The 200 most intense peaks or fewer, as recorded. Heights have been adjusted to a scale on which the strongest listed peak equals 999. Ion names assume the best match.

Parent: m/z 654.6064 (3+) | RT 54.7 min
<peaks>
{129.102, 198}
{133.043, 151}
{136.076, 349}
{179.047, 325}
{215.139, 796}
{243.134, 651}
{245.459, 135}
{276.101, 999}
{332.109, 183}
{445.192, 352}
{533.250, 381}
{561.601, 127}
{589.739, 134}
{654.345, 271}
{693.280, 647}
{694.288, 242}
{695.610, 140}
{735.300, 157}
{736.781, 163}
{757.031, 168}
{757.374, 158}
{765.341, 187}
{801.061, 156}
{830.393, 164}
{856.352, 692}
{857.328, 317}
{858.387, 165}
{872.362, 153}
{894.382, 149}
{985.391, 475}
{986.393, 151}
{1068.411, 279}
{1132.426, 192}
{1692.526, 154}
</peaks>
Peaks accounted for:
ion	m/z
y1 +C[+57.0215]	179.047
y2 +P	276.101
y4 +RT	533.250
y5 +C[+57.0215]	693.280
y6 +Y	856.352
y7 +E	985.391
y8 +M[+15.9949]	1132.426
b2 +LE	243.134
b4 +SD	445.192
b8	830.393
a2	215.139
int ESD	332.109
imm(C(cam))	133.043
imm(Y)	136.076
y5 M+1	694.288
y7 M+1	986.393
Best hit: LESDVSAQM[+15.9949]EYC[+57.0215]RTPC[+57.0215], probability 99%
Elemental formula: C78H124N22O31S3 | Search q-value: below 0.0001 | Protein: Fibrinogen beta chain (FGB, P02675) | Protein positions: 212-227 | Species: Homo sapiens | Neutral mass: 1960.797 Da

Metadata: Source organism: Homo sapiens. Sample details: material: L-PRF conditioned medium; extract: conditioned medium, 3 kDa ultrafiltration. Enzyme: trypsin. Precursors were fragmented using HCD; instrument: LTQ Orbitrap Elite.